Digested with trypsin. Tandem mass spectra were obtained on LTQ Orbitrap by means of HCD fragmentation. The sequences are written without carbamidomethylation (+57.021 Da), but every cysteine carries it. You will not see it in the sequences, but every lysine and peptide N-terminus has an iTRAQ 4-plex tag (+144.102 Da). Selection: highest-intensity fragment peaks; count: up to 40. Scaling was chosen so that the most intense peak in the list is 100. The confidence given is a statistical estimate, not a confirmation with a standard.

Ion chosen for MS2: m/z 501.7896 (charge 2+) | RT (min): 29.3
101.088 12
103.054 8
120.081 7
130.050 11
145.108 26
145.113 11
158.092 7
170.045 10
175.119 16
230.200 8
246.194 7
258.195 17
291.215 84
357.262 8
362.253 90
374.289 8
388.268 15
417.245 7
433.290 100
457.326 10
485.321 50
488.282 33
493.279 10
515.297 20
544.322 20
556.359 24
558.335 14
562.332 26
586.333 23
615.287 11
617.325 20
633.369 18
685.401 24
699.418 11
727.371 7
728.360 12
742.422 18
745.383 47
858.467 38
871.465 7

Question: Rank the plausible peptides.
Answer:
1. LQEALER - very high

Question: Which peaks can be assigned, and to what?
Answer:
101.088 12 ?
103.054 8 ?
120.081 7 ?
130.050 11 ?
145.108 26 intact tag
145.113 11 ?
158.092 7 y1-NH3+
170.045 10 ?
175.119 16 y1+
230.200 8 a1+
246.194 7 ?
258.195 17 b1+
291.215 84 ?
357.262 8 ?
362.253 90 ?
374.289 8 ?
388.268 15 ?
417.245 7 y3+
433.290 100 ?
457.326 10 ?
485.321 50 ?
488.282 33 y4+
493.279 10 parent-NH3++
515.297 20 b3+
544.322 20 ?
556.359 24 ?
558.335 14 a4+
562.332 26 ?
586.333 23 b4+
615.287 11 ?
617.325 20 y5+
633.369 18 ?
685.401 24 ?
699.418 11 b5+
727.371 7 y6-H2O+
728.360 12 y6-NH3+
742.422 18 ?
745.383 47 y6+
858.467 38 ?
871.465 7 ?

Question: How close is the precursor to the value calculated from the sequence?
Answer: Since the calculated m/z is 501.7886, the error works out to +1.9 ppm.

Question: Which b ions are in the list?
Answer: b1, b3, b4 and b5.

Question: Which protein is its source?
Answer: Aromatic-L-amino-acid decarboxylase (DDC, P20711), residues 222 to 228 (shared; other genes: 1).

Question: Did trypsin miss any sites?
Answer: None.